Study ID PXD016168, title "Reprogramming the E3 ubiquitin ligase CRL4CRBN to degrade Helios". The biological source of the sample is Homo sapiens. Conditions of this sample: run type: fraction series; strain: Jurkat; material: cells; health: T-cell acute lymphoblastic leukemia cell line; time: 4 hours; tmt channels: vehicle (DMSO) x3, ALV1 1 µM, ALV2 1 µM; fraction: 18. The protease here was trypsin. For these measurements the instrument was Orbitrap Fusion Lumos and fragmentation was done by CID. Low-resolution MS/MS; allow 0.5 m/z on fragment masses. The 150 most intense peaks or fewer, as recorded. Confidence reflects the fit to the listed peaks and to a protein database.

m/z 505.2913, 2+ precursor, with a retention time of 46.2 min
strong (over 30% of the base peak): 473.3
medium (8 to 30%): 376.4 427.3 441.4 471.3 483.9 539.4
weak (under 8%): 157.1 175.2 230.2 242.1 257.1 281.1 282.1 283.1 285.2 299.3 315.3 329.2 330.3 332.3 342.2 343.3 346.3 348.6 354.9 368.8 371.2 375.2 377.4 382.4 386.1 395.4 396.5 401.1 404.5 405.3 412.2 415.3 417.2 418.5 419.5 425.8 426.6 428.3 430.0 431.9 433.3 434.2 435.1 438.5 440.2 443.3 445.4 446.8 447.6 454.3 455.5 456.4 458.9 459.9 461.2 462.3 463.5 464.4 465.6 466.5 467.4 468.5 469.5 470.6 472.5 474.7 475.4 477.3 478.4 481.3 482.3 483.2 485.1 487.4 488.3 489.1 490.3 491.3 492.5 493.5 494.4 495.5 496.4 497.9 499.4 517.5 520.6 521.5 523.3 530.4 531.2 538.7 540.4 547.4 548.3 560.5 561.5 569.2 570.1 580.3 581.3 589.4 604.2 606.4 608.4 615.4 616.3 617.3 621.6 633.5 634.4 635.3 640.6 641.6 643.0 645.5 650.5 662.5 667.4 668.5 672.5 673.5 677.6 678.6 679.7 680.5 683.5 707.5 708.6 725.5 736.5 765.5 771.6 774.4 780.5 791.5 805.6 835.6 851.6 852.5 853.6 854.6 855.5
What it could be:
1. [TMT6plex]-LHGPSNR (prob. 70%)
2. something unlisted (prob. 30%)
What each peak is:
y3	376.4
y4	473.3
b4	634.4
p-H2O²⁺	496.4
y3 isotope	377.4
b4 isotope	635.3